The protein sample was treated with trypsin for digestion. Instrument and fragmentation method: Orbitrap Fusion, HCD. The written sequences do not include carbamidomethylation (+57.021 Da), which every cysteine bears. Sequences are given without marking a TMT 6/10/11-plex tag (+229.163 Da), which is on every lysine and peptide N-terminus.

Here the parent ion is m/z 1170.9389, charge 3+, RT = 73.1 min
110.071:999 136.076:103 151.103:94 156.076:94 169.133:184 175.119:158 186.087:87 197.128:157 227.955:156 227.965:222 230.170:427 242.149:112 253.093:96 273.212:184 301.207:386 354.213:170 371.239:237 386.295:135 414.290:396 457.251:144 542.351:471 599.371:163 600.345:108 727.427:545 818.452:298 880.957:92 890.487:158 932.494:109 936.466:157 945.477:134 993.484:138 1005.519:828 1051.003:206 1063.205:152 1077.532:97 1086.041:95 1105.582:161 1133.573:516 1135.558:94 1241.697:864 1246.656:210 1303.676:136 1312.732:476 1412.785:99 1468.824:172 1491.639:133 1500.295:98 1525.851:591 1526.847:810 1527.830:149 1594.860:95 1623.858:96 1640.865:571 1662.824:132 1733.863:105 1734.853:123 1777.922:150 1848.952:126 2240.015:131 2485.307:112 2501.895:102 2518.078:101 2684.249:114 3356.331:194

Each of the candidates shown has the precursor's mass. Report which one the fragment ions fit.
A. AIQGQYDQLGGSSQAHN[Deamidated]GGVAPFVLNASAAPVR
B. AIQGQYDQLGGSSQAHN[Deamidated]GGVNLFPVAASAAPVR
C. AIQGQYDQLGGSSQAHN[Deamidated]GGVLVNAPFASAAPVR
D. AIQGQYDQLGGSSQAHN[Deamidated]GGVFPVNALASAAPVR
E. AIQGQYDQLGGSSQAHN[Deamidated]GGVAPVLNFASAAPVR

AIQGQYDQLGGSSQAHN[Deamidated]GGVAPVLNFASAAPVR, candidate E. In terms of matched b and y ions, the counts are 24 for A, 22 for B, 23 for C, 22 for D and 26 for E.

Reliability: very strong, 98%
Fragment annotation: imm. H at 110.071, imm. Y at 136.076, PV-28 internal at 169.133, y(1) at 175.119, QG internal at 186.087, PV internal at 197.128, intact tag at 230.170, IQ internal at 242.149, HN[Deamidated] internal at 253.093, a(1) at 273.212, b(1) at 301.207, y(3)-17 at 354.213, y(3) at 371.239, a(2) at 386.295, b(2) at 414.290, b(3) at 542.351, b(4) at 599.371, y(6) at 600.345, b(5) at 727.427, y(8) at 818.452, y(18)-17^2+ at 880.957, b(6) at 890.487, y(9) at 932.494, b(17)^2+ at 993.484, b(7) at 1005.519, a(8) at 1105.582, b(8) at 1133.573, b(21)^2+ at 1135.558, y(12) at 1241.697, b(9) at 1246.656, b(10) at 1303.676, y(13) at 1312.732, y(15) at 1468.824, y(16) at 1525.851, y(16) isotope at 1526.847, y(17)-17 at 1623.858, y(17) at 1640.865, b(14) at 1662.824, b(15) at 1733.863, b(15) isotope at 1734.853, y(18) at 1777.922, y(19) at 1848.952